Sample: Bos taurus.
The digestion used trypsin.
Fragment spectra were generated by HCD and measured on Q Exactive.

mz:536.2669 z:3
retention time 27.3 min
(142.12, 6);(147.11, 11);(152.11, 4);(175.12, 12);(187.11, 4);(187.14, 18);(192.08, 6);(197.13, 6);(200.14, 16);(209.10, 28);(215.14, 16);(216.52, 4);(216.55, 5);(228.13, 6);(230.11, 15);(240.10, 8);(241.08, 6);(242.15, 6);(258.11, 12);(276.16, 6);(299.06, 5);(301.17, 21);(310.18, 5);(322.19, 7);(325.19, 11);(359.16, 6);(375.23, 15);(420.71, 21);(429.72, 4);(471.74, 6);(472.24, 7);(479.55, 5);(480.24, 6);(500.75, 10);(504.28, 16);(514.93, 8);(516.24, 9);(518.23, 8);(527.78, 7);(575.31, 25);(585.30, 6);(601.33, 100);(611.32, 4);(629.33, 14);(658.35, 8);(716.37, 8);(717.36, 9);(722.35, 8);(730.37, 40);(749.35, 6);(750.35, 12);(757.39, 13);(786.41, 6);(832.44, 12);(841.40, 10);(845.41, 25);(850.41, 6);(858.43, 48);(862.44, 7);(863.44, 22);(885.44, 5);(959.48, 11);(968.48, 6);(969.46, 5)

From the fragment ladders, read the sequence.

The precursor m/z of 536.2669 at charge 3+ translates to a neutral mass of 1605.779 Da.

y ladder (C-terminus first), start = water + proton (19.018):
y1 175.12: +156.10 = R
y2 276.16: +101.04 = T
y3 375.23: +99.07 = V
y4 504.28: +129.05 = E
y5 575.31: +71.03 = A
y6 722.35: +147.04 = M(+15.99)
y7 850.41: +128.06 = Q
MH+ exceeds the last y ion by 756.38, corresponding to unidentified residues

b series | from N-terminus | start H+ (1.007):
b(n) 516.24: +515.23 = unidentified residues
b(n) 629.33: +113.09 = L/I
b(n) 757.39: +128.06 = Q
b(n) 885.44: +128.05 = Q

Result: {515.23}LQQM(ox)AEVTR, incomplete where a mass is shown. L = Leu or Ile.

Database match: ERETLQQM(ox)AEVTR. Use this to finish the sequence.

The gap of 515.23 is ERET, calculated 515.234.
Total: 1605.778 Da calculated, 1605.779 Da from the precursor.

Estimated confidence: 0.99
Fragment ions:
* 175.12 = y1+
* 276.16 = y2+
* 375.23 = y3+
* 504.28 = y4+
* 575.31 = y5+
* 722.35 = y6+
* 850.41 = y7+
* 516.24 = b4+
* 629.33 = b5+
* 757.39 = b6+
* 885.44 = b7+
* 658.35 = y6-CH4SO+
* 786.41 = y7-CH4SO+
* 730.37 = y12-H2O++
* 611.32 = b5-H2O+
* 968.48 = b8-CH4SO+
* 514.93 = p-CH4SO+++
Looks chimeric with: LTQEPESIR [z=2] - b2+ 215.14, b4+ 472.24, y5+ 601.33, y7+ 858.43, y8+ 959.48